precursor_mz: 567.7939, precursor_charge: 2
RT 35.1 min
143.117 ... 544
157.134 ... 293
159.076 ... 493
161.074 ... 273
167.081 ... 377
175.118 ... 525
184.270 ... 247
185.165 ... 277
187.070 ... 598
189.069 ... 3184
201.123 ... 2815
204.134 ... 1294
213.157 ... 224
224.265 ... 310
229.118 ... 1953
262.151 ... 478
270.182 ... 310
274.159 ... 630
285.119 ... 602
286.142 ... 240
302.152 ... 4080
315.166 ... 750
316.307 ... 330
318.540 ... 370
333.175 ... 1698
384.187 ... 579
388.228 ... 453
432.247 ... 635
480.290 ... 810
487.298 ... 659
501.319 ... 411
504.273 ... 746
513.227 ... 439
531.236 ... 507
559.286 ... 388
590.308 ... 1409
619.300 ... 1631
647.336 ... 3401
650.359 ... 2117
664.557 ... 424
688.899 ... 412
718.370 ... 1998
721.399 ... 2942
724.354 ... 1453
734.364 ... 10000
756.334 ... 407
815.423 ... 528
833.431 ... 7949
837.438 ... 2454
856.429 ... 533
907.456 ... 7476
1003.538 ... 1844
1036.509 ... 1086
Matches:
* MGIVSGGTVEGK - 99%
Modified residues: none | Chemical formula: C47H83N13O17S | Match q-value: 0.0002
Marked peaks: 159.076 internal GT; 161.074 a2; 185.165 internal IV-CO; 187.070 internal EG; 189.069 b2; 201.123 internal TV; 204.134 y2; 213.157 internal IV; 270.182 internal GIV; 274.159 a3; 302.152 b3; 315.166 y3-H2O; 333.175 y3; 432.247 y4; 559.286 parent-NH3++; 590.308 y6; 647.336 y7; 734.364 y8; 815.423 y9-H2O; 833.431 y9; 1003.538 y11
Likely also present: VEGEAYVNVR, 2+, precursor 568.29. Ions: 175.118 y1; 229.118 b2; 388.228 y3; 487.298 y4; 650.359 y5; 721.399 y6; 907.456 y8; 1036.509 y9

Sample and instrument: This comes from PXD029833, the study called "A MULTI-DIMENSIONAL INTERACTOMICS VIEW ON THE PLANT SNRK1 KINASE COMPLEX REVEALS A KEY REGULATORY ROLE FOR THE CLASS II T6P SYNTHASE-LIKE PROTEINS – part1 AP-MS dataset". The sample material stems from Arabidopsis thaliana. The study maps the protein interaction landscape of the plant SnRK1 kinase complex in Arabidopsis. This part holds affinity purification–mass spectrometry runs of GSrhino-tagged SnRK1 subunits and interactors, expressed in cell cultures or seedlings, with some experiments using DSP cross-linking or digitonin. Proteins were digested with trypsin.